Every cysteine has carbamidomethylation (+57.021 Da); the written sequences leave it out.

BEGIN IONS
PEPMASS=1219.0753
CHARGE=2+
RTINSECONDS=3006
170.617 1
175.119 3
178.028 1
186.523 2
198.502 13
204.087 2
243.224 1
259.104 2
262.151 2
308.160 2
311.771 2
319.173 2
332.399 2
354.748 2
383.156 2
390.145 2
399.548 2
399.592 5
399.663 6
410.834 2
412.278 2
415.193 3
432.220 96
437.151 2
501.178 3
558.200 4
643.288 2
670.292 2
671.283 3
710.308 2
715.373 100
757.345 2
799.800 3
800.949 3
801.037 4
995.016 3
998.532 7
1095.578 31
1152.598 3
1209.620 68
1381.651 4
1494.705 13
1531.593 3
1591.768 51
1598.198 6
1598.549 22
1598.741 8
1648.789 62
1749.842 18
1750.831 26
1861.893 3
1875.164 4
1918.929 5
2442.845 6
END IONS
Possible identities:
- GASGNMGLTGPP[+15.9949]GDGGPP[+15.9949]GLP[+15.9949]GIP[+15.9949]GSR (favoured, 75%)
Precursor neutral mass: 2436.136 Da
Peak assignments: 175.119 y1, 259.104 SGN internal, 262.151 y2, 319.173 y3, 383.156 PP[+15.9949]GD internal, 390.145 SGNM internal, 415.193 y4-NH3, 432.220 y4, 501.178 b6-NH3, 558.200 b7-NH3, 670.292 b8-H2O, 671.283 b8-NH3, 715.373 y7, 998.532 y10, 1095.578 y11, 1152.598 y12, 1209.620 y13, 1494.705 y16, 1591.768 y17, 1648.789 y18, 1749.842 y19, 1750.831 y19 13C

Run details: Species: Schistosoma mansoni. The sample: material: esophageal fragment; time: adult, 45 days after mouse infection. Proteins were proteolysed with trypsin.